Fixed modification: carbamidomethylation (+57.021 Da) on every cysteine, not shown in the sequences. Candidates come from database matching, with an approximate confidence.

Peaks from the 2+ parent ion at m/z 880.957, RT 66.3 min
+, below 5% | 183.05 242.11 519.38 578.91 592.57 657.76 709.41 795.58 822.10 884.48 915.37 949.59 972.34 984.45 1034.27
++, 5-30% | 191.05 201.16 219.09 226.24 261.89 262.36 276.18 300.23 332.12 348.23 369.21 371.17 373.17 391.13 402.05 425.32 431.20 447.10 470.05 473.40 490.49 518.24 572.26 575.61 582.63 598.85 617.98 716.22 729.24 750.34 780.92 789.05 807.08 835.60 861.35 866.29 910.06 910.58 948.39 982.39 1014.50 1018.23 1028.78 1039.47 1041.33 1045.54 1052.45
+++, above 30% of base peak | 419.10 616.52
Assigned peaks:
ion	m/z
y2 +DK	261.89
y3 +E	391.13
y5 +PQ	616.52
y6 +I	729.24
y9 +TNT	1045.54
b2 +AF	219.09
b3 +E	348.23
b4 +A	419.10
b5 +V	518.24
y3-18	373.17
b2-18	201.16
b10-18	1014.50
a2	191.05
Interpretation: AFEAVVVTNTIPQEDK
Confidence: confident, 99%
Modifications: none; Source protein: Ribose-phosphate pyrophosphokinase 2 (Prps2, Q9CS42); Precursor neutral mass: 1759.899 Da; Residues the ladder does not order: A1-F2, T8-T10, P12-Q13, D15-K16

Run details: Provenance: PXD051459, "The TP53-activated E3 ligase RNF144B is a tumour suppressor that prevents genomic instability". The sample was obtained from Mus musculus. Sample conditions: material: oncogene-expressing (E1A, HRas G12V) mouse embryonic fibroblasts; genotype: control shRNA (Renilla); medium: DMEM with 10% FBS. The protease here was trypsin. Note that the data were acquired on Orbitrap Eclipse with HCD fragmentation. Expect fragment mass errors of up to 0.5 m/z.